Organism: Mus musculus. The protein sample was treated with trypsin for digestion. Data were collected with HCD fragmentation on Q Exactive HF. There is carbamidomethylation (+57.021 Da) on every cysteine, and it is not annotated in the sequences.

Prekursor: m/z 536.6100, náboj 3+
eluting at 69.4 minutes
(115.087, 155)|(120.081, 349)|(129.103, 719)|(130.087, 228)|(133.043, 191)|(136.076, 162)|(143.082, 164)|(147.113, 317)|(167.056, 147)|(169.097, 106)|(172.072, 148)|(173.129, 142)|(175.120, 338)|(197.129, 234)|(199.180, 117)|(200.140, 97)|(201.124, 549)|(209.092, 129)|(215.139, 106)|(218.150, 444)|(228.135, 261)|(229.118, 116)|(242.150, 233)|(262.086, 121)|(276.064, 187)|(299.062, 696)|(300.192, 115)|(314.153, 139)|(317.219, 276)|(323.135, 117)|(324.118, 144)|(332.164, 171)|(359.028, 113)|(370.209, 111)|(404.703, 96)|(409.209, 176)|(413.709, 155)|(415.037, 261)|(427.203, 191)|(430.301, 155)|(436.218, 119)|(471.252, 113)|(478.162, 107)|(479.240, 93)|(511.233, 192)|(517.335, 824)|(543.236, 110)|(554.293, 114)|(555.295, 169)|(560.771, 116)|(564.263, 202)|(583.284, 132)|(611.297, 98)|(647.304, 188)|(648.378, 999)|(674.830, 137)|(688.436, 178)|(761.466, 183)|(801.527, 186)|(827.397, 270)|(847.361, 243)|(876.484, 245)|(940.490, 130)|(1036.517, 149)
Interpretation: AAVQTTCDLMSLVAK (almost certain, 99%)
PTMs: only the fixed ones
Chemical formula: C67H118N18O23S2
Explained intensity: 58%
From protein: Phosphorylase b kinase regulatory subunit alpha, skeletal muscle isoform (Phka1, P18826)
Residues: 692-706
Assignments: [(648.378, "y6"), (517.335, "y5"), (129.103, "y1-H2O"), (201.124, "y2-NH3"), (218.150, "y2"), (147.113, "y1"), (317.219, "y3"), (228.135, "internal VQ"), (876.484, "y8"), (847.361, "b8"), (242.150, "b3"), (130.087, "y1-NH3"), (133.043, "immonium C(cam)"), (276.064, "internal CD"), (761.466, "y7"), (332.164, "internal LMS"), (143.082, "b2"), (115.087, "a2"), (430.301, "y4"), (1036.517, "y9"), (314.153, "internal LMS-H2O"), (674.830, "y12-H2O++"), (262.086, "internal TC"), (229.118, "internal DL"), (560.771, "y10-NH3++"), (300.192, "y3-NH3"), (554.293, "b6-H2O"), (471.252, "b5"), (370.209, "b4"), (478.162, "internal TTCD"), (611.297, "y11-NH3++"), (200.140, "y2-H2O")]